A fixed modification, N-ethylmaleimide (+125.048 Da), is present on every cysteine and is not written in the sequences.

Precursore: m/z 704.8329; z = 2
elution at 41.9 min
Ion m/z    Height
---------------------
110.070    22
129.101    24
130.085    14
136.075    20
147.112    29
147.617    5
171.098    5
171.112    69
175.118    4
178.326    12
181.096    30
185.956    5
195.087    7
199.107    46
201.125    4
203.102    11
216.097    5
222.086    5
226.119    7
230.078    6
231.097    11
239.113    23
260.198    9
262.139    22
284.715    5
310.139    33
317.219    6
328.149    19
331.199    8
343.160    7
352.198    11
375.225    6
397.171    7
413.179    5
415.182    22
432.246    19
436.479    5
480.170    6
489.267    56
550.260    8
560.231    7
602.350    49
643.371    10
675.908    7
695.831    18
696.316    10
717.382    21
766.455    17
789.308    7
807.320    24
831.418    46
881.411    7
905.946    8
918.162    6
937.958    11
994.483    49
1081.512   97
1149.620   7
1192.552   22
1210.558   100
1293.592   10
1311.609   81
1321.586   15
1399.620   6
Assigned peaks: 129.101 [y(1)-18], 130.085 [y(1)-17], 136.075 [immonium Y], 147.112 [y(1)], 171.112 [a(2)], 181.096 [b(2)-18], 199.107 [b(2)], 203.102 [internal-TE-28], 230.078 [internal-ND], 231.097 [internal-TE], 262.139 [y(2)], 310.139 [b(3)-18], 328.149 [b(3)], 343.160 [internal-NDI], 375.225 [y(3)], 397.171 [b(4)-18], 415.182 [b(4)], 432.246 [y(4)], 480.170 [internal-SYND], 489.267 [y(5)], 560.231 [b(5)-18], 602.350 [y(6)], 695.831 [precursor-18^2], 696.316 [precursor-17^2], 717.382 [y(7)], 789.308 [b(7)-18], 807.320 [b(7)], 831.418 [y(8)], 994.483 [y(9)], 1081.512 [y(10)], 1192.552 [y(11)-18], 1210.558 [y(11)], 1293.592 [y(12)-18], 1311.609 [y(12)]
Putative peptide: PTESYNDIGGLDK (99%)
Mass error: -0.4 ppm
Bond coverage: 12 of 12
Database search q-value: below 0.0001
Order not shown by the fragments: none

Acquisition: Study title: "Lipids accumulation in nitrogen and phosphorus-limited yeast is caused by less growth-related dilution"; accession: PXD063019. Species in the dataset: Yarrowia lipolytica and Rhodotorula toruloides. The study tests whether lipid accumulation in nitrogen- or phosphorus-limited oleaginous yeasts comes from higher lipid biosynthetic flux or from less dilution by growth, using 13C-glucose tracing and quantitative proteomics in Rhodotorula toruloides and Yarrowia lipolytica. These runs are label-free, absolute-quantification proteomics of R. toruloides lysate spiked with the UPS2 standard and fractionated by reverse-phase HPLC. Sample details: strain: IFO0880; material: cells; method: label-free data-dependent acquisition, Orbitrap Fusion Lumos. Peptides were generated by digestion with trypsin. The fragments were produced by HCD.